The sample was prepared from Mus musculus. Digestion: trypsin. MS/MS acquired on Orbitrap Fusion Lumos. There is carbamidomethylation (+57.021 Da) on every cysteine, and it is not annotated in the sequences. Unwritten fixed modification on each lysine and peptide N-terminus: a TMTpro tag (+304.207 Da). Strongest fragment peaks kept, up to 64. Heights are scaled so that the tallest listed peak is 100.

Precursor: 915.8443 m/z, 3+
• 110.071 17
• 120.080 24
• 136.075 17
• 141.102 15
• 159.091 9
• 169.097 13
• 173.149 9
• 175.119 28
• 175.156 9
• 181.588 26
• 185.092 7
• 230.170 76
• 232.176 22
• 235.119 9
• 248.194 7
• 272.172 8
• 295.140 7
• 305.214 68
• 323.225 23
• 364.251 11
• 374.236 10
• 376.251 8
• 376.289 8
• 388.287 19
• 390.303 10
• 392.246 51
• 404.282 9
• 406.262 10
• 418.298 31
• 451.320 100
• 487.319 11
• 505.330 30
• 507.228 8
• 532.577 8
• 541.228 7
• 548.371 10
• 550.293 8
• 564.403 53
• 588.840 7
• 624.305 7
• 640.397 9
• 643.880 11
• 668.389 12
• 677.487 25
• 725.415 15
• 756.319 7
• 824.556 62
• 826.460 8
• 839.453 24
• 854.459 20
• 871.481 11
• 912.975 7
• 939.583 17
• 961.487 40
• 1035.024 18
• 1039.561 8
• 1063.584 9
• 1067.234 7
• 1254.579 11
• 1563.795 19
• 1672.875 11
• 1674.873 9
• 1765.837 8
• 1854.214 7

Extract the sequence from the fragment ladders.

A neutral mass of 2744.511 Da follows from the precursor at m/z 915.8443 with charge 3+.

y ions, from the C-terminus, starting at water plus a proton (19.018):
y1 451.320: +432.302 = K(+304.21)
y2 564.403: +113.083 = L/I
y3 677.487: +113.084 = L/I
y4 824.556: +147.069 = F
y5 939.583: +115.027 = a gap consistent with D
Delta mass, final y ion to intact peptide (MH+): 1805.94 = a gap that this step does not resolve

b series, N-terminal end first, starting from the mass of a proton (1.007):
b1 392.246: +391.239 = S with the terminal +304.21
b2 505.330: +113.084 = L/I
b3 668.389: +163.059 = Y
b4 725.415: +57.026 = G
b5 854.459: +129.044 = E

From b 854.459, y 939.583 and the neutral mass: 952.48 = a gap that this step does not resolve

Partial sequence: SLYGE<952.48><115.027>FLLK. Any L could be I.

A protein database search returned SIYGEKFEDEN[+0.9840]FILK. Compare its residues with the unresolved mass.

K[+304.2071]FEDE accounts for the 952.48 gap (calc. 952.483).
N[+0.9840] accounts for the 115.027 gap (calc. 115.027).
Peptide mass: 2744.509 Da (calculated).

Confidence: high, 99%
Fragment matches: {"120.080": "immonium F", "136.075": "immonium Y", "305.214": "tag ion", "364.251": "a1", "392.246": "b1", "451.320": "y1", "487.319": "b2-H2O", "505.330": "b2", "564.403": "y2", "640.397": "a3", "643.880": "b6²⁺", "668.389": "b3", "677.487": "y3", "725.415": "b4", "824.556": "y4", "826.460": "a5", "839.453": "b9²⁺", "854.459": "b5", "939.583": "y5", "961.487": "b11²⁺", "1035.024": "b12²⁺", "1039.561": "y12²⁺"}